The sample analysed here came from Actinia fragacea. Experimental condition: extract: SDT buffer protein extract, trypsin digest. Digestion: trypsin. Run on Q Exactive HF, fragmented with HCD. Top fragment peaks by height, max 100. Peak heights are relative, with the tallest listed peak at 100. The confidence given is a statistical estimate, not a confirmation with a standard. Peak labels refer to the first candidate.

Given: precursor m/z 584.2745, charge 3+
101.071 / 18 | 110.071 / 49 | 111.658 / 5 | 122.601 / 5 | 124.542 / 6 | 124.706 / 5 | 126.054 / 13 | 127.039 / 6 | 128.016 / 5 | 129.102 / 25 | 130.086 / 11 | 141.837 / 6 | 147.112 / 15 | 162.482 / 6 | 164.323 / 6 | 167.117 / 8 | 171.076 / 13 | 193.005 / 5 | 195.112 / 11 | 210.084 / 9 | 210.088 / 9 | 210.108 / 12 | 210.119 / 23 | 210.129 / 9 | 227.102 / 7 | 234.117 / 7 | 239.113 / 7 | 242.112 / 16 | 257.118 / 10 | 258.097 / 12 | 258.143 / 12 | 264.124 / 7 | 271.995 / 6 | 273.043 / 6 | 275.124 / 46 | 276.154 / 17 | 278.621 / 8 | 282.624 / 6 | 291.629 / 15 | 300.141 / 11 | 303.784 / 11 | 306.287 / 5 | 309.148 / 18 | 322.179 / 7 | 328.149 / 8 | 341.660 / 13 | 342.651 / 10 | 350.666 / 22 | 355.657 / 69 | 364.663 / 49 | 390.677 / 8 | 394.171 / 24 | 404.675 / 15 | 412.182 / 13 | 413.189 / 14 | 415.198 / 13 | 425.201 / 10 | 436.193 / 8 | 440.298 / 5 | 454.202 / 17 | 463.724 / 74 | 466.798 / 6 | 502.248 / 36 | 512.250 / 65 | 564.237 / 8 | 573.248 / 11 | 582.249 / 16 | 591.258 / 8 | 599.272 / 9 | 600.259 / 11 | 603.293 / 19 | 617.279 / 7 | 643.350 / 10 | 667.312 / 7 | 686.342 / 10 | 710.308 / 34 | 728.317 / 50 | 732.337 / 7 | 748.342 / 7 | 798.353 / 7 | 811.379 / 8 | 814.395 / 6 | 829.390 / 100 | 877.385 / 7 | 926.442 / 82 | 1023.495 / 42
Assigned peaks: 101.071 [Q immonium] | 110.071 [H immonium] | 129.102 [y1-H2O+] | 130.086 [y1-NH3+] | 147.112 [y1+] | 167.117 [int. PP-CO] | 195.112 [int. PP] | 227.102 [int. PE] | 239.113 [int. HT] | 257.118 [b4++] | 258.143 [y2-H2O+] | 275.124 [b2+] | 276.154 [y2+] | 291.629 [b5-H2O++] | 328.149 [int. PET] | 355.657 [b6-H2O++] | 364.663 [b6++] | 394.171 [b3-H2O+] | 404.675 [b7-NH3++] | 412.182 [b3+] | 413.189 [b7++] | 415.198 [y7++] | 425.201 [int. PPET] | 454.202 [int. HTSQ] | 463.724 [y8++] | 502.248 [y4+] | 512.250 [y9++] | 582.249 [b5-H2O+] | 600.259 [b5+] | 603.293 [y5+] | 710.308 [b6-H2O+] | 728.317 [b6+] | 732.337 [y6+] | 811.379 [y7-H2O+] | 829.390 [y7+] | 926.442 [y8+] | 1023.495 [y9+]
Candidate: HHHTSQPPPETPEEK, confident
Chemical formula: C75H111N23O26
Calculated mass: 1749.8071 Da
Cleavages seen: 12 of 14
Source protein: Death-associated protein 1-like (LOC116287174, A0A6P8GZT7)
Residues: 29-43
Precursor neutral mass: 1749.802 Da
Residues whose order the peaks leave open: P12-E13